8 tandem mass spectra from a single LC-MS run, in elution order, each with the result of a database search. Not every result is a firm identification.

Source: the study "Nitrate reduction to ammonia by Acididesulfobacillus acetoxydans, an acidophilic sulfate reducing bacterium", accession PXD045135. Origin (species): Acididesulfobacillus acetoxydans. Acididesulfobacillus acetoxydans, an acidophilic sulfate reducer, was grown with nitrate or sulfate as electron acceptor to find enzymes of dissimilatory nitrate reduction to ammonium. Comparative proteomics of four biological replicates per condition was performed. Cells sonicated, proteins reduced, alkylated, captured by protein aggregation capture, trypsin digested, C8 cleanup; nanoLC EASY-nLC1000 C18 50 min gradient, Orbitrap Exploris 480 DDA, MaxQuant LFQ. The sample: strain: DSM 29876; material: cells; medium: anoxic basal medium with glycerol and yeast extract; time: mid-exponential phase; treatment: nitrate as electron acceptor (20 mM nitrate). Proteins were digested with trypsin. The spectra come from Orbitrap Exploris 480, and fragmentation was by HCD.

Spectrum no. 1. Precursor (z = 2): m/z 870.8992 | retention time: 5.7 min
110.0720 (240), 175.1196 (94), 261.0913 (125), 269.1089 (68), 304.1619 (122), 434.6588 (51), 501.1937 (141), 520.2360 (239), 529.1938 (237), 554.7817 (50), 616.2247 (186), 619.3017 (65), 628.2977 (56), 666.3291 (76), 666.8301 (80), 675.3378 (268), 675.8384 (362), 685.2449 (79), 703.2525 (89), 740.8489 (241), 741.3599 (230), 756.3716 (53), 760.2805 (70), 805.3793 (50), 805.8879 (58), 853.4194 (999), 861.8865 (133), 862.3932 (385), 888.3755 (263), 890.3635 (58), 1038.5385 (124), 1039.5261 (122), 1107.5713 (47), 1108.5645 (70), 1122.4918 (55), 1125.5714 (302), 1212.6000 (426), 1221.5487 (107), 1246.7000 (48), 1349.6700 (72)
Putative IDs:
1. MEMHSSGKPHVSEER	99%
Formula: C70H113N23O25S2; Monoisotopic mass: 1739.7719 Da; Explained intensity: 90%; Cleavages seen: 13 of 14; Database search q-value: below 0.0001; Neutral mass: 1739.784 Da
Peak annotations:
110.07  imm H
175.12  y1
261.09  b2
269.11  internal-MH
304.16  y2
501.19  a4
520.24  y4
529.19  b4
554.78  y10-NH3(2+)
616.22  b5
619.30  y5
666.33  y12-H2O(2+)
666.83  y12-NH3(2+)
675.34  y12(2+)
675.84  y12(2+) 13C
685.24  b6-H2O
703.25  b6
740.85  y13(2+)
756.37  y6
760.28  b7
805.38  y14(2+)
805.89  y14(2+) 13C
853.42  y7
861.89  precursor-H2O(2+)
862.39  precursor-NH3(2+)
888.38  b8
1038.54  y9
1107.57  y10-H2O
1122.49  b10
1125.57  y10
1212.60  y11
1221.55  b11
1349.67  y12

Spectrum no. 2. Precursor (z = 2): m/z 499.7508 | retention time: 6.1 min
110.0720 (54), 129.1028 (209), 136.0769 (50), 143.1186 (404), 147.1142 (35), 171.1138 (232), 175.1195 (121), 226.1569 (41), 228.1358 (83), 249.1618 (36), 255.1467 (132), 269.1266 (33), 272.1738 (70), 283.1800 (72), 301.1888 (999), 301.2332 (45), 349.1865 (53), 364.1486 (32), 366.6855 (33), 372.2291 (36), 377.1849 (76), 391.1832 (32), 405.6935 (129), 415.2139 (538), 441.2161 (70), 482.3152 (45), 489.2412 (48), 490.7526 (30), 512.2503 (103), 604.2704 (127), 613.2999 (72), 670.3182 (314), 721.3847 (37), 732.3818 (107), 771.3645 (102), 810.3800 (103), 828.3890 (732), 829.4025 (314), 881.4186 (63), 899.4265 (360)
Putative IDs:
1. VAGTGTYSSR	99%
Formula: C41H67N13O16; Monoisotopic mass: 997.4829 Da; Explained intensity: 50%; Cleavages seen: 8 of 9; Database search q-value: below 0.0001; Neutral mass: 997.487 Da
Peak annotations:
136.08  imm Y
143.12  a2
171.11  b2
175.12  y1
228.14  b3
349.19  y3
377.18  y7-H2O(2+)
405.69  y8-H2O(2+)
441.22  y9-H2O(2+)
490.75  precursor-H2O(2+)
512.25  y4
613.30  y5
670.32  y6
771.36  y7
810.38  y8-H2O
828.39  y8
881.42  y9-H2O
899.43  y9

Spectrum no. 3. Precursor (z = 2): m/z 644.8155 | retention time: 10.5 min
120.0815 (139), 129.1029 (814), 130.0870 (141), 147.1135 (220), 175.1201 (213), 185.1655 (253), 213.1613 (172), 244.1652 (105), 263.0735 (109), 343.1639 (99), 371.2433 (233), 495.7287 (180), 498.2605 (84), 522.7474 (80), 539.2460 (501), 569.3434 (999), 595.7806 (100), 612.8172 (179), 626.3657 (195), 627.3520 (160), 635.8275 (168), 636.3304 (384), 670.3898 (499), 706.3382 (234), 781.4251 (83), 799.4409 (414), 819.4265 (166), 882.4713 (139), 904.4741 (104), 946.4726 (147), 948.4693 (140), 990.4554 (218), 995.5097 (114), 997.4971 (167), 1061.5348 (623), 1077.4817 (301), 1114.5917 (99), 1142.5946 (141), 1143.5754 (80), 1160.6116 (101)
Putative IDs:
1. AGVDM[+15.9949]ETPTPVR	99%
Formula: C53H89N15O20S; Monoisotopic mass: 1287.6129 Da; Explained intensity: 35%; Cleavages seen: 6 of 11; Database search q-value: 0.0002; Neutral mass: 1287.616 Da
Peak annotations:
175.12  y1
343.16  b4
371.24  y3
522.75  y9-NH3(2+)
569.34  y5
612.82  precursor-CH4SO(2+)
670.39  y6
781.43  y7-H2O
799.44  y7
882.47  y8-CH4SO
946.47  y8
997.50  y9-CH4SO

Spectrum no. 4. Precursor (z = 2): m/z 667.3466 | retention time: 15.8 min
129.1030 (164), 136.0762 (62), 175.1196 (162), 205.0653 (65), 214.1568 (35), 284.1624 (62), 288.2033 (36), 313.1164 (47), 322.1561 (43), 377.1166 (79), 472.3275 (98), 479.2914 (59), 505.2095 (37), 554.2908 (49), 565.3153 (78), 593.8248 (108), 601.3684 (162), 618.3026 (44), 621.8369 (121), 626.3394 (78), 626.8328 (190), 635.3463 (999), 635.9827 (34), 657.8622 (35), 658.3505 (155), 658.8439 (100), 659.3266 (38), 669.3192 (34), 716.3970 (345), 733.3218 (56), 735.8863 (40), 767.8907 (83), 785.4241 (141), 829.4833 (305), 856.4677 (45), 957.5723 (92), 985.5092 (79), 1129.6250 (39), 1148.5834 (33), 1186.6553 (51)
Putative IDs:
1. M[+15.9949]GGDKLDEAIIR	99%
Formula: C55H96N16O20S; Monoisotopic mass: 1332.6708 Da; Explained intensity: 65%; Cleavages seen: 9 of 11; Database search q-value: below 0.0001; Neutral mass: 1332.679 Da
Peak annotations:
175.12  y1
205.07  b2
288.20  y2
313.12  b4-CH4SO
377.12  b4
472.33  y4
479.29  y8(2+)
505.21  b5
565.32  y10(2+)
593.82  y11(2+)
601.37  y5
618.30  b6
635.35  precursor-CH4SO(2+)
669.32  b7-CH4SO
716.40  y6
733.32  b7
829.48  y7
957.57  y8
1129.63  y10
1186.66  y11

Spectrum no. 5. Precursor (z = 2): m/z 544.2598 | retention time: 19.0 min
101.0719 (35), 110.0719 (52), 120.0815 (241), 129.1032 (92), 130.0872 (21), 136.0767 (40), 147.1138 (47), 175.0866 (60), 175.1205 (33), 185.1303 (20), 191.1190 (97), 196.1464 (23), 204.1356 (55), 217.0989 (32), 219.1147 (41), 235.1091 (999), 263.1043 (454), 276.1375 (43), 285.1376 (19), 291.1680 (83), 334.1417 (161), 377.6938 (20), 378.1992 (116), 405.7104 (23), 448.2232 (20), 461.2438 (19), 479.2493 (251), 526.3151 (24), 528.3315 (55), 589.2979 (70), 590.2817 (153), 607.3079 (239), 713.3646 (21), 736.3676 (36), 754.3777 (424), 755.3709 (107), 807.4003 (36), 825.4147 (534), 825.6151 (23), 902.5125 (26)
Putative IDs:
1. DFAFQTSSGK	99%
Formula: C48H70N12O17; Monoisotopic mass: 1086.4982 Da; Explained intensity: 88%; Cleavages seen: 8 of 9; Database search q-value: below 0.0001; Neutral mass: 1086.505 Da
Peak annotations:
101.07  imm Q
120.08  imm F
129.10  y1-H2O
130.09  y1-NH3
147.11  y1
191.12  internal-FA-CO
204.14  y2
219.11  internal-FA
235.11  a2
263.10  b2
276.14  internal-FQ
291.17  y3
334.14  b3
377.69  y7(2+)
378.20  y4
448.22  internal-AFQT
479.25  y5
589.30  y6-H2O
590.28  y6-NH3
607.31  y6
736.37  y7-H2O
754.38  y7
807.40  y8-H2O
825.41  y8

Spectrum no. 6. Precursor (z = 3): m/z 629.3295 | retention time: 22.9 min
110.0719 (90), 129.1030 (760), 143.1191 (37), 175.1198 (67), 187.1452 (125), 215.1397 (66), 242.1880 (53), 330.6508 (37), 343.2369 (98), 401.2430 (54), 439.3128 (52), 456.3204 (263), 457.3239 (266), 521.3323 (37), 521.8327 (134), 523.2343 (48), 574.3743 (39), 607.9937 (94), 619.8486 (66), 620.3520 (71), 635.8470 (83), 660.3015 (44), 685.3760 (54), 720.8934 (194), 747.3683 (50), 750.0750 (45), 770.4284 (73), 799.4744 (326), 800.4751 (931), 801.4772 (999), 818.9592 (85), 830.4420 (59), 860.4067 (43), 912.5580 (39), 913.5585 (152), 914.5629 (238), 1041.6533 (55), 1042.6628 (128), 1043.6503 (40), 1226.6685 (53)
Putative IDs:
1. GLLERIDTSVAAHSGM[+15.9949]GR	60%
2. something else	40%
Neutral mass: 1884.967 Da
Peak annotations:
110.07  imm H
143.12  a2
175.12  y1
330.65  y6(2+)
523.23  y5
607.99  precursor-CH4SO(3+)
1226.67  b12

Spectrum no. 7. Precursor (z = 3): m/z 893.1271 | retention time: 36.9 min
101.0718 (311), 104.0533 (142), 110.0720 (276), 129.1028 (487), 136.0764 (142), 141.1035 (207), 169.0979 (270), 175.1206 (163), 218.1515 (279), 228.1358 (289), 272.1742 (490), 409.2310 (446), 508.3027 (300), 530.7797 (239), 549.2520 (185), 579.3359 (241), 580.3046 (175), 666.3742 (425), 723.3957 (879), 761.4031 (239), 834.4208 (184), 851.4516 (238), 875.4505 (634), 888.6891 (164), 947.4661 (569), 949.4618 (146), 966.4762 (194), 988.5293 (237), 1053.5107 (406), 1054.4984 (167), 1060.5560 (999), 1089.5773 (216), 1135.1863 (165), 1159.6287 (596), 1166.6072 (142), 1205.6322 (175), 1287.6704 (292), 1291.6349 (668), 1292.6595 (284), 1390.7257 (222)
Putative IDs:
1. TFYHPTTVLVQVSDTLNDTDLVAK	90%
Formula: C120H189N29O40; Monoisotopic mass: 2676.3647 Da; Explained intensity: 55%; Cleavages seen: 11 of 23; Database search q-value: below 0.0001; Neutral mass: 2676.359 Da
Peak annotations:
101.07  imm Q
110.07  imm H
129.10  y1-H2O
136.08  imm Y
218.15  y2
228.14  internal-VQ
530.78  b9(2+)
549.25  b4
580.30  b10(2+)
761.40  y7
875.45  y8
947.47  b8
988.53  y9
1060.56  b9
1089.58  y10
1159.63  b10
1287.67  b11
1291.63  y12
1390.73  y13

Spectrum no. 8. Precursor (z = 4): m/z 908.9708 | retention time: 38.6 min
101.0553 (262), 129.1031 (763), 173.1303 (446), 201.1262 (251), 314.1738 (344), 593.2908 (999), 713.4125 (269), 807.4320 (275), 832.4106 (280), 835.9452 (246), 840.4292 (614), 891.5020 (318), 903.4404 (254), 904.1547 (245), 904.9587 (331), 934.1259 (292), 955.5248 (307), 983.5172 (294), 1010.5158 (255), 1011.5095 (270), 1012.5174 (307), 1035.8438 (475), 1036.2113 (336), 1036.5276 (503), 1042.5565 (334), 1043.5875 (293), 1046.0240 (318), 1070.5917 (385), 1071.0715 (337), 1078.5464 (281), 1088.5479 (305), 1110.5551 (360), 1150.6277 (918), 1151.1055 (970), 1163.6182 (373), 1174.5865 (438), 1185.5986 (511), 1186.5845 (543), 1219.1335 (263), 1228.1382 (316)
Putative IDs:
1. SLAEKALAESDGLKEALLDLQDHPPGDEETLATR	60%
2. something else	40%
Neutral mass: 3631.854 Da
Peak annotations:
173.13  a2
201.13  b2
314.17  internal-LAE
593.29  y11(2+)
713.41  b7
807.43  b16(2+)
983.52  b10-NH3
1010.52  y18(2+)
1046.02  y19(2+)
1088.55  y10
1110.56  y20(2+)
1174.59  y21(2+)
1185.60  y11